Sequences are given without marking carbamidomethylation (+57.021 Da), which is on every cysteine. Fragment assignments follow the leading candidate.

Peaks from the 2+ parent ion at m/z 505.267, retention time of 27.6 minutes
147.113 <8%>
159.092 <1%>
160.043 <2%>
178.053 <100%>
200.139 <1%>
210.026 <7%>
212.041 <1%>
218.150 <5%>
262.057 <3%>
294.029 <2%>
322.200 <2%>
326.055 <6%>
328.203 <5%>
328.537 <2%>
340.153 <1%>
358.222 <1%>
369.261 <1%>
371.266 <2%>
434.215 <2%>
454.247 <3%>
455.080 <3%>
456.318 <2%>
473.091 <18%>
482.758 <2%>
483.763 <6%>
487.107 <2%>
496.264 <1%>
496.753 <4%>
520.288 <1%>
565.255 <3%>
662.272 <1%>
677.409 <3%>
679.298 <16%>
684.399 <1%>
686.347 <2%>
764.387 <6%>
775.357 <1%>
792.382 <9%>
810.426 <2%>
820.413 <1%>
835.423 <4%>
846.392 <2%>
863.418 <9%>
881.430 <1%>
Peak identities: 147.113 y1, 200.139 y2-H2O, 218.150 y2, 340.153 b5^2, 434.215 b3, 496.264 precursor-H2O^2, 496.753 precursor-NH3^2, 565.255 b4, 662.272 b5-NH3, 679.298 b5, 764.387 a6, 775.357 b6-NH3, 792.382 b6, 810.426 y7, 835.423 a7, 846.392 b7-NH3, 863.418 b7
Possible identities:
1. [+43.0058]-RAYMNLAK [0.80]

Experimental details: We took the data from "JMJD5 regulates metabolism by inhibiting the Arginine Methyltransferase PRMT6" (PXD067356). Species in the dataset: Homo sapiens and Mus musculus. The sample: genotype: JMJD5 wild type. Proteins were subjected to digestion with trypsin. Instrument: Orbitrap Fusion Lumos, HCD.